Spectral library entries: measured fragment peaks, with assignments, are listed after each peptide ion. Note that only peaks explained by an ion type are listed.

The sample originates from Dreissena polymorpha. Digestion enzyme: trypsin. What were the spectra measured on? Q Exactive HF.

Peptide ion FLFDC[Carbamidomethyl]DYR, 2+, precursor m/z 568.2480
988.416=61 = y7+,
875.335=391 = y6+,
858.306=19 = y6-NH3+,
728.267=182 = y5+,
613.240=201 = y4+,
596.211=10 = y4-NH3+,
453.204=12 = y3+,
391.094=16 = internal DC[Carbamidomethyl]D,
338.182=416 = y2+,
321.154=33 = y2-NH3+,
276.064=18 = internal DC[Carbamidomethyl],
263.102=13 = internal FD,
261.160=131 = b2+,
235.107=14 = internal FD-CO,
233.165=534 = a2+,
175.119=80 = y1+,
158.093=30 = y1-NH3+,
136.075=34 = immonium Y,
120.081=999 = immonium F,
86.097=354 = immonium L/I
Confidence: confident, 99%

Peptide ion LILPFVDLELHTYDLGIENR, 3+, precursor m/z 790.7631
1459.717=148 = y12+,
1330.670=190 = y11+,
1217.588=345 = y10+,
1080.534=393 = y9+,
1016.511=147 = y17++ isotope,
1016.009=68 = y17++,
979.481=217 = y8+,
967.481=50 = y16++,
844.417=76 = y14++,
816.419=154 = y7+,
787.407=77 = y13++ isotope,
786.902=49 = y13++,
701.391=421 = y6+,
588.308=159 = y5+,
572.308=45 = internal PFVDL,
459.224=254 = internal PFVD,
344.197=65 = internal PFV,
289.161=186 = y2+,
245.127=373 = internal PF,
243.135=52 = internal LE,
229.118=69 = internal DL,
227.175=767 = b2+,
217.133=307 = internal PF-CO,
201.123=53 = internal DL-CO,
199.180=999 = a2+,
175.119=78 = y1+
Confidence: confident, 99%

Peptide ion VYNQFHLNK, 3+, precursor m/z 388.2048
900.466=34 = y7+,
883.444=15 = y7-NH3+,
769.398=34 = y6-NH3+,
658.365=73 = y5+,
527.231=19 = internal NQFH,
511.297=76 = y4+,
413.195=45 = internal QFH,
398.220=38 = internal FHL,
385.204=16 = y6-NH3++,
374.240=61 = y3+,
365.193=14 = internal HLN,
285.133=57 = internal FH,
278.113=47 = internal YN,
263.139=13 = b2+,
261.156=85 = y2+,
251.149=72 = internal HL,
244.129=16 = y2-NH3+,
243.109=55 = internal NQ,
235.144=140 = a2+,
228.135=15 = internal LN,
223.155=33 = internal HL-CO,
147.113=114 = y1+,
136.076=999 = immonium Y,
130.086=80 = y1-NH3+,
129.102=211 = y1-H2O+,
120.081=51 = immonium F,
110.072=115 = immonium H,
101.071=48 = immonium Q,
87.056=48 = immonium N,
86.097=120 = immonium L/I,
84.081=167 = immonium K-NH3,
84.045=51 = immonium Q-NH3
Confidence: confident, 99%